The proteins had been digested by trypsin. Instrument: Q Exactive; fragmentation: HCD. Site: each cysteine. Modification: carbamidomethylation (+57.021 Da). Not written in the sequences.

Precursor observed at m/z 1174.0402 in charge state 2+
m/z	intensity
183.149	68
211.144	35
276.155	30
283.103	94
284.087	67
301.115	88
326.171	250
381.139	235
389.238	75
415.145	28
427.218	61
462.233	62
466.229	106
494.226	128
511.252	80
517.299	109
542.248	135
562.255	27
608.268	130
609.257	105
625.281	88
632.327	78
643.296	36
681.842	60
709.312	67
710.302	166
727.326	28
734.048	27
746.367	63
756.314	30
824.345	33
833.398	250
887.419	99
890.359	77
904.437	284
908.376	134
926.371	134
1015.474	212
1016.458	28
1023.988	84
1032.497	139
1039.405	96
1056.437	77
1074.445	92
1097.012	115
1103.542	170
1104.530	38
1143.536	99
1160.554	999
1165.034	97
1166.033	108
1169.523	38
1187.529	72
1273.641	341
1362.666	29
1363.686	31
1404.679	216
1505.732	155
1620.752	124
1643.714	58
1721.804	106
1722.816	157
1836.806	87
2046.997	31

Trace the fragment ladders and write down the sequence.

Neutral mass 2346.066 Da (precursor m/z 1174.0402, 2+).

y series | from C-terminus | start H2O + H+ (19.018):
y2 276.155: +257.137 = possibly E + K, or R + T
y3 389.238: +113.083 = L/I
y4 517.299: +128.061 = Q
y5 632.327: +115.028 = D
y6 746.367: +114.040 = N
y7 833.398: +87.031 = S
y8 904.437: +71.039 = A
y9 1032.497: +128.060 = Q
y10 1103.542: +71.045 = A
y11 1160.554: +57.012 = G
y12 1273.641: +113.087 = L/I
y13 1404.679: +131.038 = M
y14 1505.732: +101.053 = T
y15 1620.752: +115.020 = D
y16 1721.804: +101.052 = T
End of the y ladder to MH+: 625.27 = a gap, left open

b fragments, read from the N-terminus, starting with one proton (1.007):
b(n) 301.115: +300.108 = possibly H + Y, or N + W
b(n) 511.252: +210.137 = possibly L/I + P
b(n) 727.326: +216.074 = possibly D + T, or E + S
b(n) 1074.445: +347.119 = a gap, left open
b(n) 1187.529: +113.084 = L/I

Given the precursor mass, the b ion at 511.252 and the y ion at 1721.804 break bonds that are 115.02 apart: D

From these steps alone: (300.108 Da)(210.137 Da)DTDTMLGAQASNDQL(257.137 Da). I and L are not distinguished.

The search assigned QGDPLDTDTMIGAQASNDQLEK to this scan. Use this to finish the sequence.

QGD accounts for the 300.108 gap (calc. 300.107).
PL accounts for the 210.137 gap (calc. 210.137).
EK accounts for the 257.137 gap (calc. 257.138).
The whole peptide comes to 2346.065 Da, against 2346.066 measured.

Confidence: firm
Annotation: 183.15 int. PL-CO | 211.14 int. PL | 276.16 y2 | 283.10 b3-H2O | 284.09 b3-NH3 | 301.12 b3 | 326.17 int. DPL | 381.14 b4-NH3 | 389.24 y3 | 427.22 int. PLDT | 494.23 b5-NH3 | 511.25 b5 | 517.30 y4 | 542.25 int. PLDTD | 608.27 b6-H2O | 609.26 b6-NH3 | 632.33 y5 | 643.30 int. PLDTDT | 709.31 b7-H2O | 710.30 b7-NH3 | 727.33 b7 | 746.37 y6 | 824.35 b8-H2O | 833.40 y7 | 887.42 y8-NH3 | 904.44 y8 | 926.37 b9-NH3 | 1015.47 y9-NH3 | 1023.99 y19++ | 1032.50 y9 | 1056.44 b10-H2O | 1074.45 b10 | 1103.54 y10 | 1143.54 y11-NH3 | 1160.55 y11 | 1165.03 p-H2O++ | 1169.52 b11-H2O | 1187.53 b11 | 1273.64 y12 | 1404.68 y13 | 1505.73 y14 | 1620.75 y15 | 1721.80 y16 | 1722.82 y16 iso1